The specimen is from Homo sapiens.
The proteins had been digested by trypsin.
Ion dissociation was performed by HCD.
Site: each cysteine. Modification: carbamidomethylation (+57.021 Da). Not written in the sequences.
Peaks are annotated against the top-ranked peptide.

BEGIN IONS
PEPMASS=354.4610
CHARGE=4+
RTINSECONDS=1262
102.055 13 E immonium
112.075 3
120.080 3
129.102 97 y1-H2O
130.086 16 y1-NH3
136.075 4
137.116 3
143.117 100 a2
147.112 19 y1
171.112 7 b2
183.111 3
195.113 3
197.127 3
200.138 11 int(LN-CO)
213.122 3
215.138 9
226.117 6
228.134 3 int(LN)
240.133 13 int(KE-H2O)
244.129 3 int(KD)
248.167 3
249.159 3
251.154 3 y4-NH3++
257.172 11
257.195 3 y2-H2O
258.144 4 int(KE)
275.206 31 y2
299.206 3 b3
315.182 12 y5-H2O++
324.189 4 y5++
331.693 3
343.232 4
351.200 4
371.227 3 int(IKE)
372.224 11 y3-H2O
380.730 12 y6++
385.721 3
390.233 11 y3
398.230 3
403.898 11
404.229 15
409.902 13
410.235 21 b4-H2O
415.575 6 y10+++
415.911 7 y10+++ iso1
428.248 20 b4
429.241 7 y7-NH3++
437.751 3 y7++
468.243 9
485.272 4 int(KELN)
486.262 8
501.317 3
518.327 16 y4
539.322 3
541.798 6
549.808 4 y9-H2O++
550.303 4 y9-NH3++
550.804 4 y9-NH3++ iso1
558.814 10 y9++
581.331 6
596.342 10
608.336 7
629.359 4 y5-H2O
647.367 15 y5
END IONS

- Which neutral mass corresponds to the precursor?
  The value is 1413.815 Da, the product of (m/z − 1.00728) and 4.

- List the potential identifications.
  GIKELNLEKDKK
Match confidence: 99%

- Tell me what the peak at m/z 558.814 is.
  The ion observed at m/z 558.814 is y9++. It represents the last 9 residues (ELNLEKDKK), charge 2+.

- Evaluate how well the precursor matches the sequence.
  Since the calculated m/z is 354.4621, the error works out to -3.0 ppm.